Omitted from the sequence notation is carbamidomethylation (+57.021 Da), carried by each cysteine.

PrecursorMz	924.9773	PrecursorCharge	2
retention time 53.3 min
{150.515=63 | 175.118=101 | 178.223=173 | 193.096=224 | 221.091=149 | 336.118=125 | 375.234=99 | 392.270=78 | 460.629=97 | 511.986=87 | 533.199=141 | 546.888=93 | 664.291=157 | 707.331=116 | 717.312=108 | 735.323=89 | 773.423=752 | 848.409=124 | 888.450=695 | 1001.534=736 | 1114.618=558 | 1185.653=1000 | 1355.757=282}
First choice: GYDSAGIALIDGNGGLTVR, very high
Modified residues: none
Molecular formula: C79H129N23O28
Theoretical neutral mass: 1847.9377 Da
Error: +1.2 ppm
Explained intensity: 90%
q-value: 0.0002
From protein: Glutamine--fructose-6-phosphate aminotransferase [isomerizing] (glmS, O68956)
Location: 28-46
Species: Mycolicibacterium smegmatis
Measured neutral mass: 1847.940 Da
Stretches of unproven order: G1-Y2, S4-A5, G6-I7, G12-L16, T17-V18
What each peak is:
ion	m/z
y1	175.12
y3	375.23
y8	773.42
y9	888.45
y10	1001.53
y11	1114.62
y12	1185.65
y14	1355.76
b2	221.09
b3	336.12
b7	664.29
b8	735.32
b9	848.41
b6-H2O	533.20
b8-H2O	717.31
a2	193.10
a8	707.33

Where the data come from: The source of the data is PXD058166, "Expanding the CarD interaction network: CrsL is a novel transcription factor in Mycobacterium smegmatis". Material from Mycolicibacterium smegmatis was analysed. FLAG pull-downs were used to find interaction partners of the essential transcription factor CarD and of ApeB in Mycobacterium smegmatis. Eluates from CarD-FLAG, ApeB-FLAG and untagged wild-type strains were analysed at exponential and stationary growth phase, one run each. The sample: material: cells; genotype: wild type (untagged); time: stationary phase (24 h); medium: Middlebrook 7H9 with 0.2% glycerol and 0.05% Tween 80; extract: anti-FLAG immunoprecipitation eluate. Proteins were digested with trypsin. Setup: Orbitrap Fusion Lumos, HCD.